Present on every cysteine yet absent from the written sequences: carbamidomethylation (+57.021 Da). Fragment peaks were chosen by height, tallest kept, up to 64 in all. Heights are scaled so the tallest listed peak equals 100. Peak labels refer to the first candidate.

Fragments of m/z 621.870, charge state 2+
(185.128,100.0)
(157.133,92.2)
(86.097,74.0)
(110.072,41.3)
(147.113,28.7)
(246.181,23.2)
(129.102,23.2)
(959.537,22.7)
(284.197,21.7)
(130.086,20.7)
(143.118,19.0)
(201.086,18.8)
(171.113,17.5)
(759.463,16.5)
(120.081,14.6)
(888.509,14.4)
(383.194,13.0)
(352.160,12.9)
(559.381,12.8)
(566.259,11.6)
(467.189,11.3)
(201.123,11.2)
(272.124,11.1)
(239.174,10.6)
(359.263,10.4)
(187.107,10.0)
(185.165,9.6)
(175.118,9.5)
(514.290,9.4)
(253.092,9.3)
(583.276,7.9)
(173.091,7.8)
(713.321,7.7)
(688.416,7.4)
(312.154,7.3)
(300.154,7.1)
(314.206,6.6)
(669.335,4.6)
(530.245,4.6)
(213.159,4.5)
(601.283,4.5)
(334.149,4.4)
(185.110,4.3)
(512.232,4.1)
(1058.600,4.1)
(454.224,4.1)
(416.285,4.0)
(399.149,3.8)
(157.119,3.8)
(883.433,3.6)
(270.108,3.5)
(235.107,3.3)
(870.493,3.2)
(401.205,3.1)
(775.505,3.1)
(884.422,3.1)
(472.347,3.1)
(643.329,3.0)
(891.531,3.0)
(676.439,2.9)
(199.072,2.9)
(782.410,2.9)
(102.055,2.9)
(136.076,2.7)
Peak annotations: y1 +K 147.113, y2 +V 246.181, y3 +I 359.263, y4 +L 472.347, y5 +S 559.381, y6 +E 688.416, y7 +A 759.463, y8 +E 888.509, y9 +A 959.537, y10 +V 1058.600, b2 +AL 185.128, b3 +V 284.197, y1-H2O 129.102, y1-NH3 130.086, y8-H2O 870.493, a2 157.133, VA-CO internal 143.118, VA internal 171.113, AE-CO internal 173.091, LV-CO internal 185.165, AE internal 201.086, SL internal 201.123, LV internal 213.159, AEA internal 272.124, VAE internal 300.154, SLI internal 314.206, AESL internal 401.205, immonium L/I 86.097, immonium E 102.055
Putative peptide: ALVAEAESLIVK - confident, 99%
PTMs: none
Chemical formula: C56H99N13O18
Monoisotopic mass: 1241.7231 Da
Explained intensity: 70%
Backbone bonds with an ion: 10 of 11
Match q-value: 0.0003
Neutral mass: 1241.725 Da
Order not shown by the fragments: A1-L2

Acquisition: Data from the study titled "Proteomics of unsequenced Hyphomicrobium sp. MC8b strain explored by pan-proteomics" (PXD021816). Origin (species): Hyphomicrobium sp. MC8b. Experimental condition: strain: MC8b; material: cells; medium: mineral minimal medium; time: exponential phase; genome: PRJEB40967. The digest was prepared with trypsin. The spectra were recorded on Q Exactive HF.